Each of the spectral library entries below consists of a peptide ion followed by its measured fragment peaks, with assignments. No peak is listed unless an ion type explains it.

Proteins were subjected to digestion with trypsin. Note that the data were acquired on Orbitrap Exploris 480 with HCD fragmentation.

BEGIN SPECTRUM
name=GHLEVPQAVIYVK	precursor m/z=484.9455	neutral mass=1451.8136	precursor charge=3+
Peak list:
110.071   9999 [imm(H)]
129.102   1778 [y1-H2O]
130.086   1161 [y1-NH3]
136.075   1894 [imm(Y)]
147.113   2179 [y1]
167.093   695 [a2]
195.088   1972 [b2]
246.181   1305 [y2]
308.172   1083 [b3]
409.246   920 [y3]
437.214   2600 [b4]
508.287   846 [a5]
522.330   983 [y4]
536.282   4357 [b5]
621.397   745 [y5]
692.431   1165 [y6]
END SPECTRUM
Posterior probability: 99%